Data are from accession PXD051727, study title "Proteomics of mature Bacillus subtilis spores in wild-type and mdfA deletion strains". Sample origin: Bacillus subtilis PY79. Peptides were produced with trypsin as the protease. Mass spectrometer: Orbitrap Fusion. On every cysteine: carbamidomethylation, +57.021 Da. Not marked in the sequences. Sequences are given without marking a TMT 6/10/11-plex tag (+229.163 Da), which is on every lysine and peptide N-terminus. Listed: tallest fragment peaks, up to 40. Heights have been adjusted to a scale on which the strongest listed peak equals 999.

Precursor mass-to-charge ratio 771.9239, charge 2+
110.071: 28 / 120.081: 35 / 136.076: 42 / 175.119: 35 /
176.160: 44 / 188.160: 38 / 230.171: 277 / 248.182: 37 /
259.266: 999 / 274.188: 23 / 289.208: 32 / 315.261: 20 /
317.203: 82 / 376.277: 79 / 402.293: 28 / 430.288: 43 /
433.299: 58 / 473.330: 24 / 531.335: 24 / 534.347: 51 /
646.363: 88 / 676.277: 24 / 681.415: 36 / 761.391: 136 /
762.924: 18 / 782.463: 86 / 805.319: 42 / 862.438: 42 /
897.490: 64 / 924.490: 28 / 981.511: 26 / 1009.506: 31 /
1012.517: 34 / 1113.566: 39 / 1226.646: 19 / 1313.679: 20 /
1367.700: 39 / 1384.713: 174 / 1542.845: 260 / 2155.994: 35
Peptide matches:
1. SLTDDTFTGK (prob. 99%)
Mods: only the fixed ones; Molecular formula: C62[13C]8H113N13[15N]2O23; Precursor error: -0.7 ppm; Matched intensity: 49%; Bond coverage: 9 of 9; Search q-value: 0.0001; From protein: Putative 6-phosphogluconate dehydrogenase YqeC (yqeC, P54448); Taxon: Bacillus subtilis; Order not fixed by the main ion series: none
Interpreted peaks: 230.171: cleaved tag | 1542.845: p | 761.391: b5 | 646.363: b4 | 782.463: y5 | 317.203: b1 | 376.277: y1 | 897.490: y6 | 433.299: y2 | 534.347: y3 | 430.288: b2 | 862.438: b6 | 1113.566: y8 | 681.415: y4 | 120.081: imm(F) | 1012.517: y7 | 289.208: a1 | 1009.506: b7 | 402.293: a2 | 981.511: a7 | 531.335: b3 | 1226.646: y9 | 762.924: p-H2O^2